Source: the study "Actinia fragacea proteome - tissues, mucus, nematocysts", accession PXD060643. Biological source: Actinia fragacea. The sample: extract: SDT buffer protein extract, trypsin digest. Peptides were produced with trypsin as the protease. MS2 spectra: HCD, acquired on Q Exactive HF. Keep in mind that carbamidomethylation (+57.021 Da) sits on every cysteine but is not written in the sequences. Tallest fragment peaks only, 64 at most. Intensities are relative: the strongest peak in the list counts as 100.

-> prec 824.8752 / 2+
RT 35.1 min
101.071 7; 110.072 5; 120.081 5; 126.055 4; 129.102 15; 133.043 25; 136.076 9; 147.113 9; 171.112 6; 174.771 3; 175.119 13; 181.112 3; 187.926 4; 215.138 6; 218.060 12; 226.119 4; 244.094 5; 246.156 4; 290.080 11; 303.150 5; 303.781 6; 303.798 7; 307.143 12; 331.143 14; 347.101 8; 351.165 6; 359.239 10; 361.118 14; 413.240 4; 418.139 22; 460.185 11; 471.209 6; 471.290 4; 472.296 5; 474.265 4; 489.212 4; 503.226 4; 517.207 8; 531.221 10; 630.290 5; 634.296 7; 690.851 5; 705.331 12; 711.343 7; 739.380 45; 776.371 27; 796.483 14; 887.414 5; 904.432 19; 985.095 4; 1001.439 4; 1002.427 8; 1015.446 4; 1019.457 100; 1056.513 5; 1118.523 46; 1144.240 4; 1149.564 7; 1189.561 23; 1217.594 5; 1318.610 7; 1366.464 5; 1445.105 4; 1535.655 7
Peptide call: IGCEAVN(deam)QAACDLAR - very strong
Calculated monoisotopic mass: 1647.7345 Da
Error: +0.8 ppm
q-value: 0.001
Protein match: Betaine--homocysteine S-methyltransferase 1-like isoform X1 (LOC116297504, A0A6P8I1E8)
Protein positions: 87-101
Precursor neutral mass: 1647.736 Da
Residues whose order the peaks leave open: none
Annotated peaks:
101.071 imm Q
133.043 imm C(cam)
171.112 b2
175.119 y1
218.060 internal-GC
244.094 internal-N(deam)Q
246.156 y2
290.080 internal-CE
303.150 a3
331.143 b3
347.101 internal-GCE
359.239 y3
361.118 internal-CEA
418.139 internal-GCEA
460.185 b4
474.265 y4
503.226 a5
531.221 b5
630.290 b6
634.296 y5
705.331 y6
776.371 y7
904.432 y8
1001.439 y9-18
1002.427 y9-17
1015.446 b10
1019.457 y9
1118.523 y10
1189.561 y11
1318.610 y12
1535.655 y14